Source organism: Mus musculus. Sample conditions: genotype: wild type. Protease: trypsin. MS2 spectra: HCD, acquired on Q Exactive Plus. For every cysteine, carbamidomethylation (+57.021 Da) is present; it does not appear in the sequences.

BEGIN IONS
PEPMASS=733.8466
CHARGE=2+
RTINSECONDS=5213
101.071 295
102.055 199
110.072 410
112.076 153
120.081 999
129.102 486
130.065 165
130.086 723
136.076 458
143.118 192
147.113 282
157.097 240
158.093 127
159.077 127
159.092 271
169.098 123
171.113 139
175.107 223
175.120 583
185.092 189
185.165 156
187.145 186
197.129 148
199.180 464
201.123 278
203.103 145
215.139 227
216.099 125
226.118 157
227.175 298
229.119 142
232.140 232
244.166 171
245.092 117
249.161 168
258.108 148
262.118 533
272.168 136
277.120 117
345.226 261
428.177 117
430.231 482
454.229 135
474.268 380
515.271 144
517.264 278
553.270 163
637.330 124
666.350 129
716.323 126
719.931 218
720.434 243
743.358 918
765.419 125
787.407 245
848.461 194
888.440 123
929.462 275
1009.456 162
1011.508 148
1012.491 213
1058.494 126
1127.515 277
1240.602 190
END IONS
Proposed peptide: FNFESVPESPGEK
ID confidence: 0.99
Alternatives: none in contention
Modifications: none; Elemental formula: C66H95N15O23; Monoisotopic mass: 1465.6725 Da; Cleavages seen: 7 of 12; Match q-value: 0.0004; From protein: Trafficking protein particle complex subunit 9 (Trappc9, Q3U0M1); Residues: 945-957; Taxon: Mus musculus; Neutral mass: 1465.679 Da; Order taken from the database: F1-N2, S5-V6, P7-E8, P10-E12
Assigned peaks: [(102.055, "immonium E"), (120.081, "immonium F"), (129.102, "y1-H2O"), (130.086, "y1-NH3"), (147.113, "y1"), (245.092, "b2-NH3"), (262.118, "b2"), (430.231, "y4"), (517.264, "y5"), (743.358, "y7"), (929.462, "y9"), (1058.494, "y10")]